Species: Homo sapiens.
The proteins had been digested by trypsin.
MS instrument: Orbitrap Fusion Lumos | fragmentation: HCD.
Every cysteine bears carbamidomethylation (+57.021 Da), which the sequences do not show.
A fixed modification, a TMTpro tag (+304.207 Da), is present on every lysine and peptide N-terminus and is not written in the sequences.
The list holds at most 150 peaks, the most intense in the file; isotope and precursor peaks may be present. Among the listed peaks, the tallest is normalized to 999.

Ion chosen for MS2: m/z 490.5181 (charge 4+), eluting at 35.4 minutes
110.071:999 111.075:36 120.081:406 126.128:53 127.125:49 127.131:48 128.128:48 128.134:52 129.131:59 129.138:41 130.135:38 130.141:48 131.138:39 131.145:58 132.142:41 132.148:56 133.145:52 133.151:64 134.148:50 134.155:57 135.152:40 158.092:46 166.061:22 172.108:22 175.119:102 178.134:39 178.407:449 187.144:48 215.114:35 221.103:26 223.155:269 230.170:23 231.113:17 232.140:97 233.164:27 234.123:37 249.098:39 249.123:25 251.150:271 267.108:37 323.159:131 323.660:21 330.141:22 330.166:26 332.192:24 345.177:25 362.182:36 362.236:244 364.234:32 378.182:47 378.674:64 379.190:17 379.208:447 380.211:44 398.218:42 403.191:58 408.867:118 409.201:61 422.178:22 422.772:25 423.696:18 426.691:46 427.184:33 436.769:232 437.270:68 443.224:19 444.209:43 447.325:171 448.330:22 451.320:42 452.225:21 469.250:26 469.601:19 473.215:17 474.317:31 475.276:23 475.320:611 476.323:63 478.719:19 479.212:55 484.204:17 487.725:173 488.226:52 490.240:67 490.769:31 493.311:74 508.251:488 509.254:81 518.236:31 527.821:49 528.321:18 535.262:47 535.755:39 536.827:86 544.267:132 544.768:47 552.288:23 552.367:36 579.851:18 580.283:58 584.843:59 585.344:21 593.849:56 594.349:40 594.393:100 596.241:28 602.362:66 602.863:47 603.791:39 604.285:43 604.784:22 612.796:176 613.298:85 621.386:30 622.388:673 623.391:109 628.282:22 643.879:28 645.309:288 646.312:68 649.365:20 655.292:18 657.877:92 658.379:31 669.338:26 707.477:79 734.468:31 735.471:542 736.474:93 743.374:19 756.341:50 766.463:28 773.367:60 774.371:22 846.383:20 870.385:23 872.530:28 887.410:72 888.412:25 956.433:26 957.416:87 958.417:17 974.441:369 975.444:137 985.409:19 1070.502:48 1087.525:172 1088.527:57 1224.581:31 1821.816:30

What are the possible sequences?
GIFLHLSNQHEFGR (confidence 99%)

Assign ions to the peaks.
immonium H (110.071); b_3 (622.388); b_2 (475.320); b_4 (735.471); y_4 (508.251); y_3 (379.208); immonium F (120.081); y_8 (974.441); y_5 (645.309); internal LH (251.150); internal LH-CO (223.155); b_1 (362.236); b_5²⁺ (436.769); y_10²⁺ (612.796); y_8²⁺ (487.725); y_9 (1087.525); a_2 (447.325); y_8+i (975.444); y_9²⁺ (544.267); y_5²⁺ (323.159); y_10³⁺ (408.867); b_3+i (623.391); y_1 (175.119); a_3 (594.393); y_2 (232.140); b_4+i (736.474); b_9²⁺ (657.877); y_8-NH3 (957.416); b_7²⁺ (536.827); y_10²⁺+i (613.298); y_4+i (509.254); a_4 (707.477); b_6²⁺ (493.311); y_7 (887.410); y_5+i (646.312); b_5²⁺+i (437.270); y_4-H2O (490.240); y_6-NH3²⁺ (378.674); tag reporter (133.151); b_2+i (476.323); y_10³⁺+i (409.201); y_6 (773.367); b_8-H2O²⁺ (584.843); tag reporter (129.131); tag reporter (131.145); tag reporter (134.155); y_9+i (1088.527); tag reporter (132.148); b_8²⁺ (593.849); y_8-NH3²⁺ (479.212); tag reporter (126.128); tag reporter (133.145); y_8²⁺+i (488.226); tag reporter (128.134); y_6-NH3 (756.341); tag reporter (134.148); b_7-H2O²⁺ (527.821); tag reporter (127.125); tag reporter (128.128); tag reporter (130.141); y_9-NH3 (1070.502); tag reporter (127.131); y_9²⁺+i (544.768); y_9-H2O²⁺ (535.262); y_6-H2O²⁺ (378.182); y_1-NH3 (158.092); y_3+i (380.211); y_7²⁺ (444.209); y_10-NH3²⁺ (604.285); internal FLH (398.218); tag reporter (129.138); tag reporter (132.142); tag reporter (135.152); b_8²⁺+i (594.349); tag reporter (131.138); y_9-NH3²⁺ (535.755); y_10-H2O²⁺ (603.791); internal HE-H2O (249.098); tag reporter (130.135); internal HE (267.108); y_3-NH3 (362.182); immonium H+i (111.075); y_2-NH3 (215.114); internal LHL (364.234); b_9²⁺+i (658.379); y_10 (1224.581); b_5 (872.530); y_8-H2O (956.433); y_11²⁺ (669.338); y_7+i (888.412); y_7-NH3 (870.385); y_10-NH3²⁺+i (604.784); a_2+i (448.330); internal SNQ (330.141); y_5-NH3 (628.282); y_6+i (774.371); b_8-H2O²⁺+i (585.344); y_5²⁺+i (323.660); internal HLSN (452.225); b_9-NH3²⁺ (649.365); y_8-H2O²⁺ (478.719); internal LSNQ (443.224); b_7-H2O²⁺+i (528.321); y_8-NH3+i (958.417)

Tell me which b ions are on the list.
b1, b2, b3, b4, b5, b6, b7, b8 and b9.

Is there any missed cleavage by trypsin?
Zero missed sites.